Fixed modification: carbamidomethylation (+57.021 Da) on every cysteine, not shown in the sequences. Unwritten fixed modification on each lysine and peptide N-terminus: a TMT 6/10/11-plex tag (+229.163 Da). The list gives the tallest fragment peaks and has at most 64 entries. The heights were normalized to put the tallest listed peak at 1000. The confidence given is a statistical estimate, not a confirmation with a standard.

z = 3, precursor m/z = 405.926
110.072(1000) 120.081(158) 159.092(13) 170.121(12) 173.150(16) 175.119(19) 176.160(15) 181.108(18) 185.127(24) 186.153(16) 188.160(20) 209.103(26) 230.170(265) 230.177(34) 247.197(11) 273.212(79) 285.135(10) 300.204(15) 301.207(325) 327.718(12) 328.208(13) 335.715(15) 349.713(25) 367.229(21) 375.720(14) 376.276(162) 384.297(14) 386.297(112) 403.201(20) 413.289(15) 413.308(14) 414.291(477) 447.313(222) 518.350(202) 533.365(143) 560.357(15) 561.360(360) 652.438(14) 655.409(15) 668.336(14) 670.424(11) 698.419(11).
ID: ALFHAAK
P(correct): 0.99
Lower-ranked matches: none
Molecular formula: C52[13C]8H96N12[15N]2O12
Theoretical neutral mass: 1214.7541 Da
Intensity explained: 91%
Protein's organism: Homo sapiens
Precursor neutral mass: 1214.756 Da
Residues whose order the peaks leave open: none
Interpreted peaks: imm. H 110.07, imm. F 120.08, int(HA-CO) 181.11, int(HA) 209.10, tag ion 230.17, a1 273.21, int(FH) 285.14, b1 301.21, y4++ 328.21, b4++ 349.71, y1 376.28, a2 386.30, b2 414.29, y2 447.31, y3 518.35, a3 533.37, b3 561.36, y4 655.41, a4 670.42, b4 698.42

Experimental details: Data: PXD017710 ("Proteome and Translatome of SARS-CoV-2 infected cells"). Species: Homo sapiens. Sample details: run type: fraction series; material: cells; fraction: 7. The digestion used trypsin. Instrument used: Q Exactive HF. Fragmentation used: HCD.